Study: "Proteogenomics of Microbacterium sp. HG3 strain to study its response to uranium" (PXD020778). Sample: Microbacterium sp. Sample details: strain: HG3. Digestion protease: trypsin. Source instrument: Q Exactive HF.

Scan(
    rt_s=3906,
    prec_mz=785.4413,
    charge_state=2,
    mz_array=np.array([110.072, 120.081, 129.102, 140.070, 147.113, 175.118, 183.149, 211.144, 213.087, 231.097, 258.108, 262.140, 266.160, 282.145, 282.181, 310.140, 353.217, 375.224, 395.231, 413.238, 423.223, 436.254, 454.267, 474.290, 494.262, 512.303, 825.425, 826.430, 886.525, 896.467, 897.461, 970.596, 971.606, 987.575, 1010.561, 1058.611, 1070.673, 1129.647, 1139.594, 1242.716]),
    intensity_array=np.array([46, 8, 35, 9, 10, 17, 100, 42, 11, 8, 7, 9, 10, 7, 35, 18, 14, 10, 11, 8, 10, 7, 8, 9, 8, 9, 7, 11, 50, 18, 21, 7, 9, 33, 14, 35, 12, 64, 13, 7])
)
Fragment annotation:
* 147.113 = y1 +K
* 262.140 = y2 +D
* 375.224 = y3 +L
* 474.290 = y4 +V
* 886.525 = y8
* 987.575 = y9 +T
* 1058.611 = y10 +A
* 1129.647 = y11 +A
* 231.097 = b2 +ET
* 129.102 = y1-H2O
* 213.087 = b2-H2O
* 310.140 = b3-H2O
* 423.223 = b4-H2O
* 494.262 = b5-H2O
* 282.181 = internal PIA
* 353.217 = internal PIAA
* 413.238 = internal PTTL
* 454.267 = internal PIAAT
Candidate: ETPIAATPTTLVLDK (prob. 0.50); else ETPIAATPTTLVIDK (prob. 0.50)